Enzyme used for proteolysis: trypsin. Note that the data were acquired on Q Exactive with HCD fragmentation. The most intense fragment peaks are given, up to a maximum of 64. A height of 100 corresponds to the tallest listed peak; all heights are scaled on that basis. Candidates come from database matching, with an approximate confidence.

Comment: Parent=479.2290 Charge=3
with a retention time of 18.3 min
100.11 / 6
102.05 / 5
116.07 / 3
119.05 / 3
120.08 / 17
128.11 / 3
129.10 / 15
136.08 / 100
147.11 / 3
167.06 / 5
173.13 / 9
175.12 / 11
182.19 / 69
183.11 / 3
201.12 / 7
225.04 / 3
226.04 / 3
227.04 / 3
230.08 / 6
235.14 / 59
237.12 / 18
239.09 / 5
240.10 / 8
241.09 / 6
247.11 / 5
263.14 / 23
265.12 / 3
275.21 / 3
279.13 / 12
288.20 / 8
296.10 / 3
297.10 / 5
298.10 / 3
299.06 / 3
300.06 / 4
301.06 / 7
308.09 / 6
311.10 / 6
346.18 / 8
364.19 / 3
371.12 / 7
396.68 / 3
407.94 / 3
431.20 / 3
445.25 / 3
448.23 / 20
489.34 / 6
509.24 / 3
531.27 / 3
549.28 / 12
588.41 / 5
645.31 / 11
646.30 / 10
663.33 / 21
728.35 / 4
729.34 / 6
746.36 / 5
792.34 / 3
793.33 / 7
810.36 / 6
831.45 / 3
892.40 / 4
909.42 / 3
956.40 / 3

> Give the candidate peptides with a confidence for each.
VYVTYM[Oxidation]NTC[Carbamidomethyl]IR (high)

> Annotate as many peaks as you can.
- 136.08: immonium Y
- 173.13: internal-VT-CO
- 175.12: y1+
- 183.11: internal-VT-H2O
- 201.12: internal-VT
- 235.14: a2+
- 237.12: internal-TY-CO
- 247.11: internal-TY-H2O
- 263.14: b2+
- 265.12: internal-TY
- 288.20: y2+
- 311.10: internal-YM[Oxidation]
- 346.18: internal-YVT-H2O
- 364.19: internal-YVT
- 396.68: y6-H2O++
- 431.20: y3-NH3+
- 445.25: b4-H2O+
- 448.23: y3+
- 531.27: y4-H2O+
- 549.28: y4+
- 645.31: y5-H2O+
- 646.30: y5-NH3+
- 663.33: y5+
- 746.36: y6-CH4SO+
- 792.34: y6-H2O+
- 793.33: y6-NH3+
- 810.36: y6+
- 909.42: y7-CH4SO+
- 956.40: y7-NH3+

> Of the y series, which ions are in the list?
y1, y2, y3, y4, y5 and y6.